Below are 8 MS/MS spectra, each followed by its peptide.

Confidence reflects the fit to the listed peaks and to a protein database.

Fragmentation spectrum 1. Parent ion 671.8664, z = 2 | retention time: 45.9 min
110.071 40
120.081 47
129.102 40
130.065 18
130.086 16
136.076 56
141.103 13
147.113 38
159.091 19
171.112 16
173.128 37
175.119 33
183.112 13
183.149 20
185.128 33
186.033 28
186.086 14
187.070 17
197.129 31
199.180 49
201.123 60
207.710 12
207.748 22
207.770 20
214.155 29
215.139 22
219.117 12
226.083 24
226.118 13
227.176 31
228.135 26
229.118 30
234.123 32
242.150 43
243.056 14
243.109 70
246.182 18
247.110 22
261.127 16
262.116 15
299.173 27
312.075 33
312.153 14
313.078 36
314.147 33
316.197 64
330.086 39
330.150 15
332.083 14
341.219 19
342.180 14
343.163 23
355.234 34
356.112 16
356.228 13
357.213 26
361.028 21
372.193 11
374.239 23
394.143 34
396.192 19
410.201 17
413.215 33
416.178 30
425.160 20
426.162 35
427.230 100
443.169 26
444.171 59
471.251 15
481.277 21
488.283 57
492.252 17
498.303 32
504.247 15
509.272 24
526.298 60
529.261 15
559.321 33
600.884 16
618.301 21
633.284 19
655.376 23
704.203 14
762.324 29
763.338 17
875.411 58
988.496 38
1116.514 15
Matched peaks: 175.119 [y1] | 504.247 [y4] | 633.284 [y5] | 762.324 [y6] | 875.411 [y7] | 988.496 [y8] | 227.176 [b2] | 355.234 [b3] | 416.178 [y3-NH3] | 199.180 [a2]
Likeliest peptide: ILQLIEEAEER
How sure: highly likely
PTMs: none | Error: +3.2 ppm | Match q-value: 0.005 | Measured neutral mass: 1341.718 Da | Order not fixed by the main ion series: A8-E10

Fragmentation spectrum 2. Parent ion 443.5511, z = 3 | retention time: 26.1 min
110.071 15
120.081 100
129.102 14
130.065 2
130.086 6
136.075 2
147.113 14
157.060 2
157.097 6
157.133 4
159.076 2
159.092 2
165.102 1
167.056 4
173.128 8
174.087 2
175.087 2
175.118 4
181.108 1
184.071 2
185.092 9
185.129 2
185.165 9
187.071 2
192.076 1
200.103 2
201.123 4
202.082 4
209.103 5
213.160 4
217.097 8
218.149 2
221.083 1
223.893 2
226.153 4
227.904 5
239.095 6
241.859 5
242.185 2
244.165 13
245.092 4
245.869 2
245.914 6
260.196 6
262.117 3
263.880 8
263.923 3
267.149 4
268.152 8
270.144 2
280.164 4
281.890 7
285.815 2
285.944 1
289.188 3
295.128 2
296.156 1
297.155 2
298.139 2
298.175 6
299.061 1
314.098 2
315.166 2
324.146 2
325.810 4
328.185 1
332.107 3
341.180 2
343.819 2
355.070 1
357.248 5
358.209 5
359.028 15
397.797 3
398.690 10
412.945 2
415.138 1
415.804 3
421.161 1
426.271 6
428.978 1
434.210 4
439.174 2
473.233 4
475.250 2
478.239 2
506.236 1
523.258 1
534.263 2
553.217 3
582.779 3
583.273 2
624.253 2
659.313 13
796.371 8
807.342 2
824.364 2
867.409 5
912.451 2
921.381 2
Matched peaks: 147.113 [y1] | 244.165 [y2] | 358.209 [y3] | 473.233 [y4] | 659.313 [y5] | 796.371 [y6] | 398.690 [y6++] | 867.409 [y7] | 434.210 [y7++] | 534.263 [y9++] | 262.117 [b2] | 129.102 [y1-H2O] | 130.086 [y1-NH3] | 226.153 [y2-H2O] | 341.180 [y3-NH3] | 582.779 [y10-NH3++] | 245.092 [b2-NH3] | 157.133 [internal-LA-CO] | 173.128 [internal-SL-CO] | 174.087 [internal-NS-CO] | 181.108 [internal-AH-CO] | 184.071 [internal-NS-H2O] | 185.129 [internal-LA] | 201.123 [internal-SL] | 202.082 [internal-NS] | 209.103 [internal-AH] | 297.155 [internal-NSL-H2O] | 315.166 [internal-NSL] | 324.146 [internal-HW] | 439.174 [internal-HWD] | 553.217 [internal-HWDN] | 110.071 [H immonium] | 120.081 [F immonium] | 159.092 [W immonium]
Likeliest peptide: FNSLAHWDNPK
How sure: almost certain
PTMs: none | Error: +0.4 ppm | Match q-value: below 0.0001 | Measured neutral mass: 1327.631 Da | Order not fixed by the main ion series: F1-N2, S3-L4

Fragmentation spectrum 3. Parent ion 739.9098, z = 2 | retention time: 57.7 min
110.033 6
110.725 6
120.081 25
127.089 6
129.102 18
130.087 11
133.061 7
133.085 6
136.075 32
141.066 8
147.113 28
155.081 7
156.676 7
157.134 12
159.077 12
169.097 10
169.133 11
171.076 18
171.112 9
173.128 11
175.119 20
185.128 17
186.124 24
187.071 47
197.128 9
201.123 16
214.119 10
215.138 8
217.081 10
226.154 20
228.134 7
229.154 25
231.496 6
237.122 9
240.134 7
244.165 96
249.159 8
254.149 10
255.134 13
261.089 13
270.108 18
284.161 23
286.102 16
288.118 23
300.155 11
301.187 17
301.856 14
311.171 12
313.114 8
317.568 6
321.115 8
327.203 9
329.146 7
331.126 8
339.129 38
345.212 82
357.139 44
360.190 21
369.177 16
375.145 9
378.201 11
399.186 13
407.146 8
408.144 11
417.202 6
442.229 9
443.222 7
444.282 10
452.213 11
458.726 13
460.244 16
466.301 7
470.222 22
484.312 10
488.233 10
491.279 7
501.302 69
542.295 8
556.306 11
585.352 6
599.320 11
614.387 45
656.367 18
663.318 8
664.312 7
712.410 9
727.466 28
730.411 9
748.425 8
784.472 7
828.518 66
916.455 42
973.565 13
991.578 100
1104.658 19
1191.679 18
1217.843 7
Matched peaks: 147.113 [y1] | 244.165 [y2] | 345.212 [y3] | 444.282 [y4] | 501.302 [y5] | 614.387 [y6] | 727.466 [y7] | 828.518 [y8] | 991.578 [y9] | 1104.658 [y10] | 1191.679 [y11] | 187.071 [b2] | 288.118 [b3] | 375.145 [b4] | 488.233 [b5] | 129.102 [y1-H2O] | 130.087 [y1-NH3] | 226.154 [y2-H2O] | 327.203 [y3-H2O] | 973.565 [y9-H2O] | 270.108 [b3-H2O] | 357.139 [b4-H2O] | 470.222 [b5-H2O] | 159.077 [a2] | 171.112 [internal-LG] | 173.128 [internal-SL-CO] | 197.128 [internal-TL-H2O] | 201.123 [internal-SL] | 215.138 [internal-TL] | 217.081 [internal-DT] | 360.190 [internal-LYT-H2O] | 378.201 [internal-LYT] | 136.075 [Y immonium]
Likeliest peptide: ADTSLYTLLGVTPK
How sure: almost certain
PTMs: none | Error: +1.5 ppm | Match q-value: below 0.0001 | Measured neutral mass: 1477.805 Da | Order not fixed by the main ion series: A1-D2

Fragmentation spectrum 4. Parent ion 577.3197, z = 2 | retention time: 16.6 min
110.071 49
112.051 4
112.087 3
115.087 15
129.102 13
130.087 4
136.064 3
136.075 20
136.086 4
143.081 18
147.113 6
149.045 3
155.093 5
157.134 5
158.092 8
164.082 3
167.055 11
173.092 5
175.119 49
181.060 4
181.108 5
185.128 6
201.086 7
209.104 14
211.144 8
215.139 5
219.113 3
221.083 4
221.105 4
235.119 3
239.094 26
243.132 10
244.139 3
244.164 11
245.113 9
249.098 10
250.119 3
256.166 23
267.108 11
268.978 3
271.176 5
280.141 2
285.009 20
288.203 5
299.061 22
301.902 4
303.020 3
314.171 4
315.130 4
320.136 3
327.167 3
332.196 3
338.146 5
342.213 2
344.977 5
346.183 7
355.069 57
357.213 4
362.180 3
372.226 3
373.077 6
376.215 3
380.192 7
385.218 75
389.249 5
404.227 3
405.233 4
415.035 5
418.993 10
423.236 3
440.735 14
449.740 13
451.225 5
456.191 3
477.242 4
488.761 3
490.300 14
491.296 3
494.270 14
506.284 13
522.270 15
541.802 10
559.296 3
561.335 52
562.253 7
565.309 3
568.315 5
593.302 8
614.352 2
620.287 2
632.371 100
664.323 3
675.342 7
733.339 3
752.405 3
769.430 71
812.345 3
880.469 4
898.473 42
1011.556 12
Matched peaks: 175.119 [y1] | 288.203 [y2] | 389.249 [y3] | 490.300 [y4] | 561.335 [y5] | 632.371 [y6] | 769.430 [y7] | 385.218 [y7++] | 898.473 [y8] | 449.740 [y8++] | 1011.556 [y9] | 506.284 [y9++] | 541.802 [y10++] | 143.081 [b2] | 256.166 [b3] | 522.270 [b5] | 593.302 [b6] | 158.092 [y1-NH3] | 271.176 [y2-NH3] | 372.226 [y3-NH3] | 752.405 [y7-NH3] | 376.215 [y7-H2O++] | 880.469 [y8-H2O] | 440.735 [y8-H2O++] | 115.087 [a2] | 494.270 [a5] | 565.309 [a6] | 568.315 [precursor-H2O++] | 157.134 [internal-AL-CO] | 173.092 [internal-AT] | 181.108 [internal-HA-CO] | 185.128 [internal-AL] | 209.104 [internal-HA] | 215.139 [internal-TL] | 243.132 [internal-LE] | 249.098 [internal-EH-H2O] | 267.108 [internal-EH] | 280.141 [internal-HAA] | 314.171 [internal-ALE] | 320.136 [internal-EHA-H2O] | 338.146 [internal-EHA] | 362.180 [internal-LEH-H2O] | 380.192 [internal-LEH] | 110.071 [H immonium] | 112.087 [R-NH3 immonium]
Likeliest peptide: AALEHAATTLR
How sure: almost certain
PTMs: none | Error: -0.2 ppm | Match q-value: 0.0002 | Measured neutral mass: 1152.625 Da | Order not fixed by the main ion series: none

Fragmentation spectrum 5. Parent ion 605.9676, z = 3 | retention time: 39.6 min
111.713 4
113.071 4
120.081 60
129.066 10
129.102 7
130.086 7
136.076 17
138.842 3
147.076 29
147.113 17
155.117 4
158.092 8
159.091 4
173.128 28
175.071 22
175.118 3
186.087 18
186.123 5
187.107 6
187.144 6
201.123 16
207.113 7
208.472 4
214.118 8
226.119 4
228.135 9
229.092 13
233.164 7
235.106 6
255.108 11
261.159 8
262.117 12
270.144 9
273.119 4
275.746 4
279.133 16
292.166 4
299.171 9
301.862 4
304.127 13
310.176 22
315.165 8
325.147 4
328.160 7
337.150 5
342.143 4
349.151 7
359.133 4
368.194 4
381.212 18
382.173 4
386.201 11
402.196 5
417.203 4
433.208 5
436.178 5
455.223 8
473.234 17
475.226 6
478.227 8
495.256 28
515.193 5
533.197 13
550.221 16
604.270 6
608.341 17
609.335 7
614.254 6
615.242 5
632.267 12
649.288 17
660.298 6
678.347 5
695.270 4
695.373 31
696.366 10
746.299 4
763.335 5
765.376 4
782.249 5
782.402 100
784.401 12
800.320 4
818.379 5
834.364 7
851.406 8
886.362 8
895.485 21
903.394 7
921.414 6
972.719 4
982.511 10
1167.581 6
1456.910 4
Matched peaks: 147.113 [y1] | 310.176 [y2] | 381.212 [y3] | 495.256 [y4] | 608.341 [y5] | 695.373 [y6] | 782.402 [y7] | 895.485 [y8] | 982.511 [y9] | 1167.581 [y11] | 175.071 [b2] | 436.178 [b4] | 550.221 [b5] | 649.288 [b6] | 763.335 [b7] | 834.364 [b8] | 921.414 [b9] | 129.102 [y1-H2O] | 130.086 [y1-NH3] | 292.166 [y2-H2O] | 478.227 [y4-NH3] | 678.347 [y6-NH3] | 765.376 [y7-NH3] | 304.127 [b3-H2O] | 533.197 [b5-NH3] | 632.267 [b6-NH3] | 746.299 [b7-NH3] | 903.394 [b9-H2O] | 147.076 [a2] | 158.092 [internal-NA-CO] | 173.128 [internal-SI-CO] | 186.087 [internal-NA] | 186.123 [internal-NV-CO] | 201.123 [internal-SI] | 207.113 [internal-SF-CO] | 214.118 [internal-NV] | 228.135 [internal-IN] | 229.092 [internal-NN] | 235.106 [internal-SF] | 255.108 [internal-NAS-H2O] | 262.117 [internal-FN] | 273.119 [internal-NAS] | 299.171 [internal-INA] | 315.165 [internal-SIN] | 328.160 [internal-NNV] | 349.151 [internal-SFN] | 386.201 [internal-NASI] | 402.196 [internal-SSIN] | 475.226 [internal-FNNV] | 120.081 [F immonium] | 136.076 [Y immonium]
Likeliest peptide: SSFNNVNASISSINAYK
How sure: almost certain
PTMs: none | Error: +0.6 ppm | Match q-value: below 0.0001 | Measured neutral mass: 1814.881 Da | Order not fixed by the main ion series: F3-N4

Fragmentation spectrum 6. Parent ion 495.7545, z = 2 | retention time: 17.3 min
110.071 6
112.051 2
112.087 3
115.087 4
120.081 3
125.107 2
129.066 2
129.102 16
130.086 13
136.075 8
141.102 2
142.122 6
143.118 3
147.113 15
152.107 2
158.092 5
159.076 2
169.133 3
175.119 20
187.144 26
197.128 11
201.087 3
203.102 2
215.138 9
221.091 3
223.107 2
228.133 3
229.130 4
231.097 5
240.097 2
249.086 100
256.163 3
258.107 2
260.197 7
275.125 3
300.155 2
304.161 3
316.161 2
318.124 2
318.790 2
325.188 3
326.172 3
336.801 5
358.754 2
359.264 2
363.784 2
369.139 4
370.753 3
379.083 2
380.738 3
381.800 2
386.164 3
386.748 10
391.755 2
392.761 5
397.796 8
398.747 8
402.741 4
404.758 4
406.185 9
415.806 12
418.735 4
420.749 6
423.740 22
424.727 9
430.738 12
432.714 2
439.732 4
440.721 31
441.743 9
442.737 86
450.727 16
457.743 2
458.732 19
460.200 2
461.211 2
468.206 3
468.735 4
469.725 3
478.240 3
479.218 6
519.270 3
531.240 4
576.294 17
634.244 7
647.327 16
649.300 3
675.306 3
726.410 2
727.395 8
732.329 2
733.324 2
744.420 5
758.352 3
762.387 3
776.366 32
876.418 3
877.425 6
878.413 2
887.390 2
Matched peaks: 175.119 [y1] | 406.185 [y3] | 519.270 [y4] | 576.294 [y5] | 647.327 [y6] | 776.366 [y7] | 877.425 [y8] | 215.138 [b2] | 158.092 [y1-NH3] | 318.124 [y2-NH3] | 758.352 [y7-H2O] | 197.128 [b2-H2O] | 326.172 [b3-H2O] | 187.144 [a2] | 240.097 [internal-EAG-H2O] | 258.107 [internal-EAG] | 112.087 [R-NH3 immonium]
Likeliest peptide: LTEAGIAC[Carbamidomethyl]R
How sure: almost certain
PTMs: carbamidomethylation on C8 | Error: -2.0 ppm | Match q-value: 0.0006 | Measured neutral mass: 989.494 Da | Order not fixed by the main ion series: A7-C8

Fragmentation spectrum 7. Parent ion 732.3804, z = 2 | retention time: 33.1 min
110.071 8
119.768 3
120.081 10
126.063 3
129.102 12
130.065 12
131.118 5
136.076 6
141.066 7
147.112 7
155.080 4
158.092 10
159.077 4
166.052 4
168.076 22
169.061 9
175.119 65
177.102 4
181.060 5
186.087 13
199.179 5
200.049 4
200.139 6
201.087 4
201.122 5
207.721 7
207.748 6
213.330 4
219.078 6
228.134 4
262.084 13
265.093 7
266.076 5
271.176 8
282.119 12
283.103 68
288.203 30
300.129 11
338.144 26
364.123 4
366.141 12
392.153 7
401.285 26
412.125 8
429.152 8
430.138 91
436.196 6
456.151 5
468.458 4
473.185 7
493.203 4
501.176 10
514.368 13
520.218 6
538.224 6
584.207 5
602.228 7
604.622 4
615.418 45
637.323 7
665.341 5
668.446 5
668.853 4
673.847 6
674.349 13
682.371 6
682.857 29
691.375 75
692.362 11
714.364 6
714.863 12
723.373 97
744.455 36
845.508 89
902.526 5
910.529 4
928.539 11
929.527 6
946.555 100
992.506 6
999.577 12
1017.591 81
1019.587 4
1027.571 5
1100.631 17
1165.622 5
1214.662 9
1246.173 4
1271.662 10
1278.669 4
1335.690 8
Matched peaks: 175.119 [y1] | 288.203 [y2] | 401.285 [y3] | 514.368 [y4] | 615.418 [y5] | 744.455 [y6] | 845.508 [y7] | 946.555 [y8] | 1017.591 [y9] | 1278.669 [y11] | 1335.690 [y12] | 186.087 [b2] | 300.129 [b3] | 271.176 [y2-NH3] | 928.539 [y8-H2O] | 929.527 [y8-NH3] | 999.577 [y9-H2O] | 1100.631 [y10-CH4SO] | 168.076 [b2-H2O] | 169.061 [b2-NH3] | 282.119 [b3-H2O] | 283.103 [b3-NH3] | 429.152 [b4-H2O] | 430.138 [b4-NH3] | 501.176 [b5-NH3] | 602.228 [b6-NH3] | 158.092 [a2] | 723.373 [precursor-H2O++] | 219.078 [internal-M[Oxidation]A] | 262.084 [internal-NM[Oxidation]]
Likeliest peptide: QGNM[Oxidation]ATTETLLIR
How sure: almost certain
PTMs: oxidation on M4 | Error: +0.9 ppm | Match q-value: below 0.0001 | Measured neutral mass: 1462.746 Da | Order not fixed by the main ion series: none

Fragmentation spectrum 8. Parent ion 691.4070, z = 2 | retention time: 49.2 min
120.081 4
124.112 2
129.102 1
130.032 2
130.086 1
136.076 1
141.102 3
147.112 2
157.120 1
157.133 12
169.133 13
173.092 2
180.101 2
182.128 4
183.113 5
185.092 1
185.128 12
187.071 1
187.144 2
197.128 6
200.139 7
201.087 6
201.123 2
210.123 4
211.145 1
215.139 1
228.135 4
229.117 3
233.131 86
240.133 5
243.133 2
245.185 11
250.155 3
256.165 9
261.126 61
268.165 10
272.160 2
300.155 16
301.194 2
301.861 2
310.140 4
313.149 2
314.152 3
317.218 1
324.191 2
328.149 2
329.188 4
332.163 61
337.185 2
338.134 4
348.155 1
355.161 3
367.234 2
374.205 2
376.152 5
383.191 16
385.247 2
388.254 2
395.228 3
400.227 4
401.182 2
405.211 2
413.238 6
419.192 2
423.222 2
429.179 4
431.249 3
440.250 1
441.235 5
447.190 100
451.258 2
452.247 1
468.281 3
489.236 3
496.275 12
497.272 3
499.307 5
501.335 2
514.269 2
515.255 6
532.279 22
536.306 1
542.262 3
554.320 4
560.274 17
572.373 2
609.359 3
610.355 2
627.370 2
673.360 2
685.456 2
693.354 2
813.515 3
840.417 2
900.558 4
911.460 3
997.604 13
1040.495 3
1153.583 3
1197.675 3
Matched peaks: 147.112 [y1] | 317.218 [y3] | 388.254 [y4] | 501.335 [y5] | 572.373 [y6] | 685.456 [y7] | 813.515 [y9] | 900.558 [y10] | 997.604 [y11] | 499.307 [y11++] | 1197.675 [y13] | 185.128 [b2] | 256.165 [b3] | 129.102 [y1-H2O] | 130.086 [y1-NH3] | 157.133 [a2]
Likeliest peptide: AIAEPSGALALAGLK
How sure: highly likely
PTMs: none | Error: +1.3 ppm | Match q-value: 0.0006 | Measured neutral mass: 1380.799 Da | Order not fixed by the main ion series: A1-I2, G7-A8, G13-L14

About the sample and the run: The protease here was trypsin. Mass spectrometer Q Exactive, fragmentation HCD.